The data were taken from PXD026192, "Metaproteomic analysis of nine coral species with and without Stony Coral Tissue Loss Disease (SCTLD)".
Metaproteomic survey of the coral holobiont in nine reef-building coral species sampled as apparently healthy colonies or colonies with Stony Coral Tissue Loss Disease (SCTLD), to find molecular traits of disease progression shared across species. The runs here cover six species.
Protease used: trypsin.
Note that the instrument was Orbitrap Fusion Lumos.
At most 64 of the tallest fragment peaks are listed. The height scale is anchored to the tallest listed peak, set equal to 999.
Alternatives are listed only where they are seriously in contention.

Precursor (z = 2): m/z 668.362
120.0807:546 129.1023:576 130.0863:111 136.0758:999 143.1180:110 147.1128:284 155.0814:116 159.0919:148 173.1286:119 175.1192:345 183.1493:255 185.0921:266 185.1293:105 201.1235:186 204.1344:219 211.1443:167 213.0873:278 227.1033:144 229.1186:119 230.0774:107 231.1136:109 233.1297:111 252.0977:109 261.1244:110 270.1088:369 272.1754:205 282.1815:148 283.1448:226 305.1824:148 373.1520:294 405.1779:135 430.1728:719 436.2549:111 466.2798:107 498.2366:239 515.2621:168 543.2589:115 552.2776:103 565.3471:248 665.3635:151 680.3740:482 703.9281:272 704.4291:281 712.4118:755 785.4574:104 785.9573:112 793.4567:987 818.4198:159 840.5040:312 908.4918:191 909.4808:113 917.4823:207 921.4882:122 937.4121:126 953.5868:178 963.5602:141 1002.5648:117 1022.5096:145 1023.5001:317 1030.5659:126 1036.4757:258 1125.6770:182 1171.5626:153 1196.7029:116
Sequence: (pyro)-QFNGIIDVYRK, high
Modified residues: cyclisation to pyroglutamate on the N-terminus
Monoisotopic mass: 1334.6983 Da
Matched intensity: 39%
Observed mass: 1334.709 Da
Fragment annotation: 120.0807 -> imm(F), 129.1023 -> y1-H2O, 130.0863 -> y1-NH3, 136.0758 -> imm(Y), 147.1128 -> y1, 231.1136 -> a2, 373.1520 -> b3, 430.1728 -> b4, 466.2798 -> y3, 515.2621 -> a5, 543.2589 -> b5, 565.3471 -> y4, 680.3740 -> y5, 793.4567 -> y6, 963.5602 -> y8